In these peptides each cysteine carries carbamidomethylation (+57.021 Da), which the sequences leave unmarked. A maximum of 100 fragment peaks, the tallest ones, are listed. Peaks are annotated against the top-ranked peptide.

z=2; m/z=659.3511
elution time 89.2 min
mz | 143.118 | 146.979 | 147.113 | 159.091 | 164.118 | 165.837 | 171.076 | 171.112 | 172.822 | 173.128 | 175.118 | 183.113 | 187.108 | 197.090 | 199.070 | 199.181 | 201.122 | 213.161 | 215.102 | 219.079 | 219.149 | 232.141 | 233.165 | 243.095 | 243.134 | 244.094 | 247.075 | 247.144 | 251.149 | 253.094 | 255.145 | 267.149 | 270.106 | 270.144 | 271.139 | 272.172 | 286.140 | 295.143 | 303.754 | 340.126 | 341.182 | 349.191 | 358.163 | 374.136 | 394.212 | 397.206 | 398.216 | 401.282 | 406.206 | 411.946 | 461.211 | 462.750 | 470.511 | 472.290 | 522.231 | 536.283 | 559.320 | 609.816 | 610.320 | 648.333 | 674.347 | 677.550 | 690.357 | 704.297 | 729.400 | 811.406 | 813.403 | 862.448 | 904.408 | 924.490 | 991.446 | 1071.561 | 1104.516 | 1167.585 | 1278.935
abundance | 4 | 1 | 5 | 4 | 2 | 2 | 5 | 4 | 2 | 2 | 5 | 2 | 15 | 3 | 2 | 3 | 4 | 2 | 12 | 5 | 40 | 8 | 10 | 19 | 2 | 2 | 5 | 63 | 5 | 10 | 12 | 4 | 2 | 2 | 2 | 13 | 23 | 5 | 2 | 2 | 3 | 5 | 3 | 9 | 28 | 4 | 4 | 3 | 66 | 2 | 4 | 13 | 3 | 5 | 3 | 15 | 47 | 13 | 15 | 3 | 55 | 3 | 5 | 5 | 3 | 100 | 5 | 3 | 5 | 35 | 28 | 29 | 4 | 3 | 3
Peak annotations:
  175.118 y(1)+
  272.172 y(2)+
  472.290 y(4)+
  559.320 y(5)+
  674.347 y(6)+
  811.406 y(7)+
  406.206 y(7)++
  924.490 y(8)+
  462.750 y(8)++
  1071.561 y(9)+
  536.283 y(9)++
  609.816 y(10)++
  247.144 b(2)+
  394.212 b(3)+
  255.145 y(2)-NH3+
  397.206 y(7)-H2O++
  219.149 a(2)+
  173.128 internal-SL-CO
  183.113 internal-SL-H2O
  201.122 internal-SL
  251.149 internal-IH
  253.094 internal-HD
  267.149 internal-FF-CO
  295.143 internal-FF
  340.126 internal-HDS
  398.216 internal-FIH
  610.320 y(10)++ iso1
Peptide: VFFIHDSSLPR, almost certain
Molecular formula: C62H92N16O16; Intensity explained: 70%; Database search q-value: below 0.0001; From protein: Peptidase M16 (B9G79_13245, A0A1Z3NAK2); Location: 60-70; Observed mass: 1316.688 Da; Stretches of unproven order: S8-L9

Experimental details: Conditions of this sample: organism: Bdellovibrio bacteriovorus; material: cells; extract: whole cell extract; method: Q Exactive, HCD, 120 min gradient. Proteins were digested with trypsin. These are HCD spectra.